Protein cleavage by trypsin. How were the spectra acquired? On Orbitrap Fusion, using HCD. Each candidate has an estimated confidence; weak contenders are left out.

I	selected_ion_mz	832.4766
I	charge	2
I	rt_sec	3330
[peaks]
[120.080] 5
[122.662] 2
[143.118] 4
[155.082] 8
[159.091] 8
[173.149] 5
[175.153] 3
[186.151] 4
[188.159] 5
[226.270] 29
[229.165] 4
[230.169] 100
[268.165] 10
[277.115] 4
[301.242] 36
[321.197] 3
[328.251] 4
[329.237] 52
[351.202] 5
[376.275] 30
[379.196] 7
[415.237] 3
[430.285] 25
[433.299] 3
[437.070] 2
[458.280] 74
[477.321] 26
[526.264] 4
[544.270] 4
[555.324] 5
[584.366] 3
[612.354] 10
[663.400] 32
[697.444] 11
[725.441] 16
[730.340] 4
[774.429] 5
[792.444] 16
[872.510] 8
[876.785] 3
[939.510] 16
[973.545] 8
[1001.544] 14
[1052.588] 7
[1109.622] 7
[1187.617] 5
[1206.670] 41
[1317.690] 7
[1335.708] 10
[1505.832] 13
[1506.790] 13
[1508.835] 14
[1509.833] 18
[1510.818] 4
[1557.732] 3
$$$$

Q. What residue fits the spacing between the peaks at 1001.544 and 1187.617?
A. With a residue mass of 186.079, tryptophan (W) matches the gap of 186.073.

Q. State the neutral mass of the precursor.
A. The neutral mass is 1662.939 Da, from (m/z − 1.00728) × 2.

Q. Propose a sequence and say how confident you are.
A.
1. [TMT6plex]-VEPGLFEWTK[TMT6plex] (confidence 98%)

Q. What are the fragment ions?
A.
120.080: immonium F
155.082: int. PG
159.091: immonium W
230.169: whole tag
268.165: int. PGL
277.115: int. FE
301.242: a1
329.237: b1
376.275: y1
430.285: a2
458.280: b2
477.321: y2
555.324: b3
612.354: b4
663.400: y3
697.444: a5
725.441: b5
774.429: y4-H2O
792.444: y4
872.510: b6
939.510: y5
1001.544: b7
1052.588: y6
1109.622: y7
1187.617: b8
1206.670: y8
1317.690: y9-H2O
1335.708: y9

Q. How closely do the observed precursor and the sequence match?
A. Calc. m/z 832.4766, error 0.0 ppm.